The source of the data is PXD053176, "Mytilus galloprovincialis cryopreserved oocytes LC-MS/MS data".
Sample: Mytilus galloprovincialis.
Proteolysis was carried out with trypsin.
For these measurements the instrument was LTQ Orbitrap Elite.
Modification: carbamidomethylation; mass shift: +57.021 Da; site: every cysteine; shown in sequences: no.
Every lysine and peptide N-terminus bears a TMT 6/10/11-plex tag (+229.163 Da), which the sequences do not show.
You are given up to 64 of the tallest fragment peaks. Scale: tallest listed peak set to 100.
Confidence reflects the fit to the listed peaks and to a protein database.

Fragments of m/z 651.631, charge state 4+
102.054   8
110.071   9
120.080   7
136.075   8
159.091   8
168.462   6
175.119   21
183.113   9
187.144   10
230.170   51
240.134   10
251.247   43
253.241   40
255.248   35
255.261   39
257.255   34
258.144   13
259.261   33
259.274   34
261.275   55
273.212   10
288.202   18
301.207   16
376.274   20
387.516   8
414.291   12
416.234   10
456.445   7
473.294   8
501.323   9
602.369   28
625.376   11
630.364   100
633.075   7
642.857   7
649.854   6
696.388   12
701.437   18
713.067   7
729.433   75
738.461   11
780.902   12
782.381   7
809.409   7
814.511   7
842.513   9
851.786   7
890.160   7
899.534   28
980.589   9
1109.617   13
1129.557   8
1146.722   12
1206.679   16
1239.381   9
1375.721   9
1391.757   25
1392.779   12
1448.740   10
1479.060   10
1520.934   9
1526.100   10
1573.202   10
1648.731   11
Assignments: immonium E 102.054, immonium Y 136.075, y1 175.119, cleaved tag 230.170, GVT-H2O internal 240.134, GVT internal 258.144, a1 273.212, y2 288.202, b1 301.207, b2 414.291, b3 501.323, a4 602.369, b4 630.364, y9²⁺ 696.388, a5 701.437, b5 729.433, b6 842.513, b7 899.534, b8-H2O 980.589, b18-NH3²⁺ 1206.679, y9 1391.757
Leading candidate: ALSEVIGVTLPYDKLEEIR - firm
Modifications: only the fixed ones; Chemical formula: C113[13C]8H201N25[15N]2O35; Calculated monoisotopic mass: 2602.4987 Da; Intensity explained: 44%; Backbone bonds with an ion: 10 of 18; From protein: NADH-ubiquinone oxidoreductase 75 kDa subunit, mitochondrial (MGAL_10B061494, A0A8B6H6W6); Residues: 719-737; Neutral mass: 2602.495 Da